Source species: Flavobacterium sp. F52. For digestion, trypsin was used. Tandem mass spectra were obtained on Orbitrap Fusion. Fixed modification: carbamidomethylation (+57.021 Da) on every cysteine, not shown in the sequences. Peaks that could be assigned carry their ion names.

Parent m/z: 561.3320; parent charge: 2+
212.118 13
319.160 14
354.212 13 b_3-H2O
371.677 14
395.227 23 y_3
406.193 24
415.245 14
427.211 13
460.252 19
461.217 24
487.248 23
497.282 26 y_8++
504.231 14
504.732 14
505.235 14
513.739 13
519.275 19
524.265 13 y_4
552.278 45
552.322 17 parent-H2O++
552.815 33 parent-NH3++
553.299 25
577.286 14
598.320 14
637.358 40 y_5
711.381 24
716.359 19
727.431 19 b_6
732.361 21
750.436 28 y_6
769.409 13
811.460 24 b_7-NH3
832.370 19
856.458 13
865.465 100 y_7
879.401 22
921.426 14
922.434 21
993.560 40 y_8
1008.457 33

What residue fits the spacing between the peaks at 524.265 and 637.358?
That is a gap of 113.093, so it matches leucine or isoleucine (L/I) (residue mass 113.084).

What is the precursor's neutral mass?
1120.649 Da, calculated as (m/z − 1.00728) × 2.

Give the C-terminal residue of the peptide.
Lysine, i.e. K.

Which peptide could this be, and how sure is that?
* KKDIIETFK | confident, 99%

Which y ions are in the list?
y3, y4, y5, y6, y7 and y8.

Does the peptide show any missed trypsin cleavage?
Cleavage was missed after K1 and K2, for a total of 2.

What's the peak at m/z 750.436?
The peak at m/z 750.436 is assigned to y_6, which represents the last 6 residues (IIETFK), charge 1+.